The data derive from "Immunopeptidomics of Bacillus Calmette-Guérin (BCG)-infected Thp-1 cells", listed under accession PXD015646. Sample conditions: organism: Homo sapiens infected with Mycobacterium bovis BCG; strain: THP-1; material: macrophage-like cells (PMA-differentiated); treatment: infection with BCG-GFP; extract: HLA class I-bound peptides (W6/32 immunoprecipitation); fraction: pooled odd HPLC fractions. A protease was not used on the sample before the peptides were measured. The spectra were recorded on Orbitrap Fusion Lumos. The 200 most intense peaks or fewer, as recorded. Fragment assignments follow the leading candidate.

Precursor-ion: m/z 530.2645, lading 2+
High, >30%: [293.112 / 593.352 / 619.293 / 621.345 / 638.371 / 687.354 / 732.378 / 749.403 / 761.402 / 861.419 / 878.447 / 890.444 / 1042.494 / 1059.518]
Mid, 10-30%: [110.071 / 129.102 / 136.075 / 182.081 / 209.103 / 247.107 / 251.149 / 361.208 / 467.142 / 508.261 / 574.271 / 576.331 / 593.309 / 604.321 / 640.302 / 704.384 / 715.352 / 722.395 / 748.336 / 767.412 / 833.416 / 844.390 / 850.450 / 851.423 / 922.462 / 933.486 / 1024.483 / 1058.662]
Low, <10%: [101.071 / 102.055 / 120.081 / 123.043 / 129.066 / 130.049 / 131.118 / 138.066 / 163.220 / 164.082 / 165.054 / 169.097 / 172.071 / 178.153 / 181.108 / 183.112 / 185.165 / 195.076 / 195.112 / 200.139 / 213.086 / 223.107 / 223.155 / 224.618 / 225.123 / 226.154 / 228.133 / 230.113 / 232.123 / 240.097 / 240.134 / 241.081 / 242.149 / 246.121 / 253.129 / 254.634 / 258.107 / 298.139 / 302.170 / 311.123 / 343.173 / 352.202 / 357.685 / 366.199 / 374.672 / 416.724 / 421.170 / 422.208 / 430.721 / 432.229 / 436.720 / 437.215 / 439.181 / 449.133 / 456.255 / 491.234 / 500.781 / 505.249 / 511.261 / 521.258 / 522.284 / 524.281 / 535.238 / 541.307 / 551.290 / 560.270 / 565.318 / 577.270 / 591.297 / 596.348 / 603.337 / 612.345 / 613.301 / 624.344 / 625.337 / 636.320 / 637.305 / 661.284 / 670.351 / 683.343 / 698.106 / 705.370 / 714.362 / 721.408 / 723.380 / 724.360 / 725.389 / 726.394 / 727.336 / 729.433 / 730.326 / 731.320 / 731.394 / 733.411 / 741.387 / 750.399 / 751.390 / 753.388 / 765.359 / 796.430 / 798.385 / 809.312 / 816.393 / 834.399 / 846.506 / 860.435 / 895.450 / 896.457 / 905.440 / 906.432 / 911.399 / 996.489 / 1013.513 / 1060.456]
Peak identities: y1 +Y at 182.081 | y2 +E at 311.123 | y3 +Q at 439.181 | y7 at 851.423 | y8 +A at 922.462 | b2 +HA at 209.103 | b5 +KGN at 508.261 | b5++ at 254.634 | b6 +L at 621.345 | b7 +Q at 749.403 | b8 +E at 878.447 | y2-H2O at 293.112 | y3-H2O at 421.170 | y4-NH3 at 535.238 | y7-H2O at 833.416 | y7-NH3 at 834.399 | y8-NH3 at 905.440 | b5-NH3 at 491.234 | b5-NH3++ at 246.121 | b6-H2O at 603.337 | b6-NH3 at 604.321 | b6-H2O++ at 302.170 | b7-H2O at 731.394 | b7-NH3 at 732.378 | b7-H2O++ at 366.199 | b8-H2O at 860.435 | b8-NH3 at 861.419 | b8-H2O++ at 430.721 | a2 at 181.108 | a6 at 593.352 | a7 at 721.408 | a8 at 850.450 | prec-H2O++ at 521.258 | prec at 1059.518 | internal-GN at 172.071 | internal-AK at 200.139 | internal-NL at 228.133 | internal-QE-CO at 230.113 | internal-QE-H2O at 240.097 | internal-LQ at 242.149 | internal-QE at 258.107 | imm(Q) at 101.071 | imm(E) at 102.055 | imm(H) at 110.071 | imm(Y) at 136.075 | b7 13C at 750.399
Sequence: HAKGNLQEY (prob. 99%)
Elemental formula: C46H70N14O15
Monoisotopic mass: 1058.5145 Da
Precursor error: -0.1 ppm
Matched intensity: 50%
Backbone bonds with an ion: 6 of 8
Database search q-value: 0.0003
Protein match: TGF-beta receptor type-2 (TGFBR2, P37173)
Residues: 328-336
Order not shown by the fragments: K3-N5